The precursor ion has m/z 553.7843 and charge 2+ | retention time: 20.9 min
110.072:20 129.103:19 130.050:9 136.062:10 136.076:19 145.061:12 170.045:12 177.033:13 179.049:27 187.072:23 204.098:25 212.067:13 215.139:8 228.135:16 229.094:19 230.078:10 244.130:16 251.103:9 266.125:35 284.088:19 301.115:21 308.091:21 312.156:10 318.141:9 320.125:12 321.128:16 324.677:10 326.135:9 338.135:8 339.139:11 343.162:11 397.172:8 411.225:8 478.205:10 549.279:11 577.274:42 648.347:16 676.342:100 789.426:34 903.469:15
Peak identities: 204.10 y2 +NA, 318.14 y3 +N, 266.13 b3 +AGH, 478.21 b5 +PD, 577.27 b6 +V, 676.34 b7 +V, 789.43 b8 +I, 903.47 b9 +N, 187.07 y2-NH3, 301.12 y3-NH3, 549.28 a6, 648.35 a7, 228.14 internal-IN, 229.09 internal-NN, 312.16 internal-PDV, 411.23 internal-PDVV, 110.07 immonium H
Best candidate: AGHPDVVINNA
Confidence in the match: 99%
Not ruled out: none in contention
Calculated monoisotopic mass: 1105.5516 Da; Precursor error: +2.2 ppm; Share of listed intensity explained: 58%; Bonds covered: 6 of 10; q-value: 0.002; Species: Mus musculus; Residues whose order the peaks leave open: A1-H3, P4-D5, N10-A11

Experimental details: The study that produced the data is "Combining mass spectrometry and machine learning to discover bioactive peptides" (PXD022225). This one is from Mus musculus. No enzymatic digestion preceded the measurement of these peptides. Dissociation method: HCD.